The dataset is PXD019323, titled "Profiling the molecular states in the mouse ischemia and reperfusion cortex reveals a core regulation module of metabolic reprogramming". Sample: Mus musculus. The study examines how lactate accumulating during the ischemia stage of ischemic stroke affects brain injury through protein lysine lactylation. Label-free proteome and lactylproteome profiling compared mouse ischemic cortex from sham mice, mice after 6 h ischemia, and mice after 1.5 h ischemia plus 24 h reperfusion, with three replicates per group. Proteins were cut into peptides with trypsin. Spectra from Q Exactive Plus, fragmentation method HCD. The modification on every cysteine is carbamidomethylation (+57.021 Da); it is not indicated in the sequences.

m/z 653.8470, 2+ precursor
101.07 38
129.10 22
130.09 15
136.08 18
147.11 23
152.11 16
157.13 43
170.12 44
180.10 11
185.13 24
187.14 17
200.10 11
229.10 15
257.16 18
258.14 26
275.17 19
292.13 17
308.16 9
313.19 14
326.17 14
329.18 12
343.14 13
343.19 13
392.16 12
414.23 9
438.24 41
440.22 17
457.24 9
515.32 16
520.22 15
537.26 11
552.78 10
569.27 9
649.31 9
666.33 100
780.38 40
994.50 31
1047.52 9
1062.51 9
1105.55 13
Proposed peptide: LAQK(hib)NPMYQK - 90%
Mods: hydroxyisobutyrylation on K4
Monoisotopic mass: 1305.6751 Da
Precursor error: +3.3 ppm
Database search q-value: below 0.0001
Organism: Mus musculus
Residues whose order the peaks leave open: L1-A2
Peak annotations: y5 666.33; a2 157.13; y3 438.24; y6 780.38; imm(Q) 101.07; y7 994.50; y2-NH3 258.14; b2 185.13; y1 147.11; y1-H2O 129.10; y2 275.17; y2-H2O 257.16; imm(Y) 136.08; YQ internal 292.13; PMYQ internal 520.22; y1-NH3 130.09; PM internal 229.10; b3 313.19; y8-NH3 1105.55; NPM internal 343.14; PMY internal 392.16; K(hib)N internal 329.18; AQ internal 200.10; y4 569.27; y5-NH3 649.31; AQK(hib) internal 414.23; QK(hib)N internal 457.24